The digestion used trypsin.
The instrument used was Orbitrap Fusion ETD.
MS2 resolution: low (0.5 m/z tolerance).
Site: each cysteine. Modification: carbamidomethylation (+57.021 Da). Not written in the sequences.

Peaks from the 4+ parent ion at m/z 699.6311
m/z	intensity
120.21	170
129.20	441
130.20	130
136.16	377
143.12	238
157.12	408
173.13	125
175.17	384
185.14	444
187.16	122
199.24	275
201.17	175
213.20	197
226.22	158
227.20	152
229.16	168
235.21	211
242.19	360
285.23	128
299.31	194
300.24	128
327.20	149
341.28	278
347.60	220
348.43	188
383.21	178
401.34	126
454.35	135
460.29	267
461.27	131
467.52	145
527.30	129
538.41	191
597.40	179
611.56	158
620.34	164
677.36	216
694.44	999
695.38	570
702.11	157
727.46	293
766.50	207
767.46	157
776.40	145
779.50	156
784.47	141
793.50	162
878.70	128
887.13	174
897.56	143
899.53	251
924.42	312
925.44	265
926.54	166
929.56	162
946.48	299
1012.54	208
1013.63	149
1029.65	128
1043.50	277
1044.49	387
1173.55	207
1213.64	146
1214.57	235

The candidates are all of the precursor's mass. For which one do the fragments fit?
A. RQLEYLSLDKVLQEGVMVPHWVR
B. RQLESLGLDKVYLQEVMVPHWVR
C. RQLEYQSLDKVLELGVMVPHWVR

B fits best.

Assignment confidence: 0.99
Fragment annotation: {"129.20": "a1", "136.16": "Imm-Y", "143.12": "b2 2+", "157.12": "y1-H2O", "175.17": "y1", "285.23": "b2", "299.31": "y4 2+", "460.29": "y3", "527.30": "b4", "597.40": "y4", "611.56": "b11-H2O 2+", "620.34": "b11 2+", "677.36": "y5-NH3", "694.44": "y5", "695.38": "y5 13C", "702.11": "b12 2+", "727.46": "b6", "766.50": "b7-H2O", "784.47": "b7", "793.50": "y6", "887.13": "b15 2+", "897.56": "b8", "924.42": "y7", "1012.54": "b9", "1013.63": "b9 13C"}